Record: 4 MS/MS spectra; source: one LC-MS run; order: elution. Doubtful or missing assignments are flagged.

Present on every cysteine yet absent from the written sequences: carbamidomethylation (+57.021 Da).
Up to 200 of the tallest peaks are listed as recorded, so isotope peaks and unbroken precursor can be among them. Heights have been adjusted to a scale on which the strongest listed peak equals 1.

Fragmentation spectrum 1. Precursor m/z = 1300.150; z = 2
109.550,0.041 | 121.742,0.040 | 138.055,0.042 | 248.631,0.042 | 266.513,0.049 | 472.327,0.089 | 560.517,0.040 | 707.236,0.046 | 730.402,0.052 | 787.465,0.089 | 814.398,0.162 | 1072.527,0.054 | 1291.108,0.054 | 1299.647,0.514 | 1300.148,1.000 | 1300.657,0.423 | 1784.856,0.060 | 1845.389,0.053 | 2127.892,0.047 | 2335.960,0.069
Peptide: GLAVDRSDGYVYWVDDSLDIIAR as its M+1 isotope
P(correct): 60%
Precursor neutral mass: 2598.285 Da (M+1 peak)
Identified fragments: 472.33 [y4]; 787.47 [y7]; 814.40 [b8]; 1291.11 [prec-NH3^2+]; 1299.65 [prec^2+]; 1300.15 [prec^2+ isotope]; 1300.66 [prec^2+ 2nd isotope]; 1784.86 [y15]

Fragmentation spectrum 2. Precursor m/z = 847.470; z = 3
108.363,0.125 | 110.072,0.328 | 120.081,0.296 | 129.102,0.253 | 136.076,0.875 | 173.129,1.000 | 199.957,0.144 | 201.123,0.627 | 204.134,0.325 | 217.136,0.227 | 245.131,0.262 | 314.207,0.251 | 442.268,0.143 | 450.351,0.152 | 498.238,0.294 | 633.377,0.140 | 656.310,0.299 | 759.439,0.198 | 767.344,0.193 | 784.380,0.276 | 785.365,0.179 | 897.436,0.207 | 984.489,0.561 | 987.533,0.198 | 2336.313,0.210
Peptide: SILTTLIQKEESVISLQASYMGK as its M+1 isotope
P(correct): 90%
PTMs: none | Calculated mass: 2538.3615 Da | Explained intensity: 68% | Bonds covered: 8 of 22 | Precursor neutral mass: 2539.388 Da (M+1 peak) | Residues the ladder does not order: S1-I2, T4-I14, A18-S19, Y20-M21, G22-K23
Identified fragments: 129.10 [y1-H2O]; 136.08 [immonium Y]; 173.13 [a2]; 201.12 [b2]; 204.13 [y2]; 314.21 [b3]; 442.27 [internal ISLQ]; 498.24 [y4]; 656.31 [y6]; 767.34 [y7-NH3]; 784.38 [y7]; 897.44 [y8]; 984.49 [y9]

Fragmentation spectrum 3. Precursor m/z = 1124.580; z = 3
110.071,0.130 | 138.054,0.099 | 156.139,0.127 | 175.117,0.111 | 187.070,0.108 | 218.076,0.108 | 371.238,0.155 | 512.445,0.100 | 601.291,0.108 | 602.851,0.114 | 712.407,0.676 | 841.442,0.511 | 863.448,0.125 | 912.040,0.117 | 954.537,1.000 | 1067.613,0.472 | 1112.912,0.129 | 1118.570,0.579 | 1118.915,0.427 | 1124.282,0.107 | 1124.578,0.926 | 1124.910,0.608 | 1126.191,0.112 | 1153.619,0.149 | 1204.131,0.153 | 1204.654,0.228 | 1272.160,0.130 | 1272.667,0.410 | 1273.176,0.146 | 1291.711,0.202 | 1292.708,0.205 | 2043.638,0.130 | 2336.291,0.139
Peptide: EGISQEALHTQ(deam)MLTAVQEISHLIEPLANAAR
P(correct): 40%
Close rivals: EGISQEALHTQMLTAVQ(deam)EISHLIEPLANAAR, 40%
Precursor neutral mass: 3370.718 Da
Identified fragments (first sequence): 110.07 [immonium H]; 175.12 [y1]; 187.07 [b2]; 602.85 [y11^2+]; 712.41 [y7]; 841.44 [y8]; 954.54 [y9]; 1067.61 [y10]; 1118.57 [prec-H2O^3+]; 1124.58 [prec^3+]; 1124.91 [prec^3+ isotope]; 1153.62 [y21^2+]; 1204.13 [y22^2+]; 1204.65 [y11]; 1272.67 [y23^2+]; 1273.18 [y23^2+ isotope]; 1291.71 [y12]; 1292.71 [y12 isotope]

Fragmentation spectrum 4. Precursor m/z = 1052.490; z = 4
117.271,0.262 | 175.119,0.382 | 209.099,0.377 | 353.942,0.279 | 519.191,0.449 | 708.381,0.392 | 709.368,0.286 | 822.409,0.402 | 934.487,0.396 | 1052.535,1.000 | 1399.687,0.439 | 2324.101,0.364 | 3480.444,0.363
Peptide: SNDAMVPIAGIQN(deam)GLDVEFDDAEQYIYWVENPGEIHR as its M+1 isotope
P(correct): 45%
Close rivals: SNDAMVPIAGIQNGLDVEFDDAEQYIYWVENPGEIHR as its M+2 isotope, 5%
Precursor neutral mass: 4205.931 Da (M+1 peak)
Identified fragments (first sequence): 175.12 [y1]; 519.19 [b5]; 708.38 [y6]; 822.41 [y7]; 1399.69 [y11]

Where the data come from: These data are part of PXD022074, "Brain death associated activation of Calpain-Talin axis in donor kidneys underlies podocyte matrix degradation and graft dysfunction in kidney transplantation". This sample is of Homo sapiens origin. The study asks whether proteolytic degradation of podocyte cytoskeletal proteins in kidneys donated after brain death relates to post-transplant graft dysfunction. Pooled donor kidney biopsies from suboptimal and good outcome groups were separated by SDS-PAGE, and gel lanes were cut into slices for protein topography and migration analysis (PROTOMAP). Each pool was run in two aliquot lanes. The digestion used trypsin. The mass spectrometer was Q Exactive HF.